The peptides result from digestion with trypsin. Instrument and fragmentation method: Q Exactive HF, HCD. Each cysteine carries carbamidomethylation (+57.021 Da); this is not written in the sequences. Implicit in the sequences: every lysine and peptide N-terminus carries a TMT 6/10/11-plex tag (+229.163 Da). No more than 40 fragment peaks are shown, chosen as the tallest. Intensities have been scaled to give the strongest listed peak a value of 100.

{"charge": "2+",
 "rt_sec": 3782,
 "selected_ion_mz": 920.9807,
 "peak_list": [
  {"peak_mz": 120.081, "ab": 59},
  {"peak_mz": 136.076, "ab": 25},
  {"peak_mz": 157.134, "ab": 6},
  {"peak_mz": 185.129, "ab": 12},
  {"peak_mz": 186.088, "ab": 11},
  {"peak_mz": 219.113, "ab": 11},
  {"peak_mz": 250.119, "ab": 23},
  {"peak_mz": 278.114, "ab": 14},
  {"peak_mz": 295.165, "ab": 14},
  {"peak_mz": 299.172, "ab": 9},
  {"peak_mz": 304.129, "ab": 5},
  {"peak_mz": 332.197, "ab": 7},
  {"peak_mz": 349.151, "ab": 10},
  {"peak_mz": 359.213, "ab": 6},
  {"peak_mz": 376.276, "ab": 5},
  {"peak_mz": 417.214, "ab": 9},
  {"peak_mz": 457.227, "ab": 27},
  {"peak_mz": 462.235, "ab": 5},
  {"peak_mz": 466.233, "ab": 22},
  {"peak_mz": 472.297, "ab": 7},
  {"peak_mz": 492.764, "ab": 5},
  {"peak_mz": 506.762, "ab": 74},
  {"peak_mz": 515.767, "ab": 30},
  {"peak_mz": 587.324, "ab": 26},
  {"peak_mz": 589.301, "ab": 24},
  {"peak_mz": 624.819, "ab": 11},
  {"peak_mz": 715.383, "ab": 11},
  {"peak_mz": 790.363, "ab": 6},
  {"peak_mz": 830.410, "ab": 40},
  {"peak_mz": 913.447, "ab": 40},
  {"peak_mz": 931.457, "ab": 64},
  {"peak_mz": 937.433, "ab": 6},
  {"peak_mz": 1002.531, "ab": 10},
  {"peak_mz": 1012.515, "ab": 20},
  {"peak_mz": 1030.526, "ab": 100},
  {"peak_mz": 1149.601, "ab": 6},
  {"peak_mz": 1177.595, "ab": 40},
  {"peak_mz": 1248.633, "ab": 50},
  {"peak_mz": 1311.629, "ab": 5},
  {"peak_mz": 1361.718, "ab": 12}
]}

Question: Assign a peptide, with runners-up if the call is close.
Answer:
1. ELDQDTVFALANYI	secure, 99%

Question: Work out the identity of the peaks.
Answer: 295.165 y2, 359.213 b1, 472.297 b2, 587.324 b3, 715.383 b4, 830.410 b5, 931.457 b6, 1030.526 b7, 1177.595 b8, 1248.633 b9, 1361.718 b10, 462.235 y4-H2O, 913.447 b6-H2O, 1012.515 b7-H2O, 1002.531 a7, 1149.601 a8, 157.134 internal AL-CO, 185.129 internal AL, 186.088 internal AN, 219.113 internal FA, 250.119 internal NY-CO, 278.114 internal NY, 299.172 internal LAN, 332.197 internal FAL, 349.151 internal ANY, 120.081 immonium F, 136.076 immonium Y

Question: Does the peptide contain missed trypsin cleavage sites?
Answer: There are none.